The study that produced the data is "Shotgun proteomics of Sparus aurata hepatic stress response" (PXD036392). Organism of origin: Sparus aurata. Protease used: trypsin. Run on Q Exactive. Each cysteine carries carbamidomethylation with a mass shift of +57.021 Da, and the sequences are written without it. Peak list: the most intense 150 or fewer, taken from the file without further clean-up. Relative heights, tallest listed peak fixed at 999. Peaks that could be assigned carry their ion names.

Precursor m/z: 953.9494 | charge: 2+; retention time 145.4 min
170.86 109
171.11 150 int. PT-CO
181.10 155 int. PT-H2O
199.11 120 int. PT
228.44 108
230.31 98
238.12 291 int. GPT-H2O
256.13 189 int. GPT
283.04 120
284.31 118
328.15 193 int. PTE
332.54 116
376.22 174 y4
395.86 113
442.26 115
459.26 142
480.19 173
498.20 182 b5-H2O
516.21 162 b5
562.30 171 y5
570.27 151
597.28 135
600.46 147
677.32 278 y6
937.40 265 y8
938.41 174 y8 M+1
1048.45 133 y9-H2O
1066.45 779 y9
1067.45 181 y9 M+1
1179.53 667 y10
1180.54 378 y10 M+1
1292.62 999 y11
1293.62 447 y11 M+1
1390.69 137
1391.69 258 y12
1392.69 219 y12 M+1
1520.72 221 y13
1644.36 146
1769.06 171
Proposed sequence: MGPTEVLIEMEDWTGAK (0.99)
PTMs: none
Chemical formula: C83H131N19O28S2
Theoretical neutral mass: 1905.8852 Da
Error: -0.5 ppm
Bond coverage: 9 of 16
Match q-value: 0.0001
From protein: Fibrinogen beta chain (fgb, A0A671UJ46)
Position in protein: 336-352
Species: Sparus aurata
Neutral mass: 1905.884 Da